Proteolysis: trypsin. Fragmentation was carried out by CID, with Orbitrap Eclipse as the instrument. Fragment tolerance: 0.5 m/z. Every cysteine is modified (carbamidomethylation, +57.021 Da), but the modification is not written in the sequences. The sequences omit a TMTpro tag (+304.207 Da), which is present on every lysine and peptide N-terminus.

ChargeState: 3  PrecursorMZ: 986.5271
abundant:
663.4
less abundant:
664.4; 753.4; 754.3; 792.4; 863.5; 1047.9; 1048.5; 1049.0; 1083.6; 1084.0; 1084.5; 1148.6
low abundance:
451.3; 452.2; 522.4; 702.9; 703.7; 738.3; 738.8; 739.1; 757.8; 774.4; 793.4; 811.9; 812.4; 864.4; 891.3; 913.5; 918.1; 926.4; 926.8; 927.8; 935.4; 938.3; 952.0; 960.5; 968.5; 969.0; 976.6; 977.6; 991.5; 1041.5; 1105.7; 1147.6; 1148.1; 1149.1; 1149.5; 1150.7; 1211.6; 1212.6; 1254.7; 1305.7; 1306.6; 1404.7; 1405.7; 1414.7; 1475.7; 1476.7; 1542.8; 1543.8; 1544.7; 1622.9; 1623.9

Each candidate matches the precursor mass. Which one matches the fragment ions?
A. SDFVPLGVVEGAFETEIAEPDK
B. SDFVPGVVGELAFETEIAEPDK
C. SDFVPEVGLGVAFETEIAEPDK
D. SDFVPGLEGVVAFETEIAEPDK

D.

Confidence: confident
Marked peaks:
451.3  y1
663.4  y3
664.4  y3 13C
702.9  b11 2+
738.3  b12 2+
753.4  b4
754.3  b4 13C
774.4  y4-H2O
792.4  y4
793.4  y4 13C
811.9  b13 2+
863.5  y5
864.4  y5 13C
918.1  b15-H2O 2+
960.5  y15-H2O 2+
976.6  y6
991.5  b16 2+
1048.5  b17 2+
1084.0  b18 2+
1105.7  y7
1148.6  b19 2+
1305.7  b10
1404.7  b11
1405.7  b11 13C
1475.7  b12
1476.7  b12 13C
1622.9  b13
1623.9  b13 13C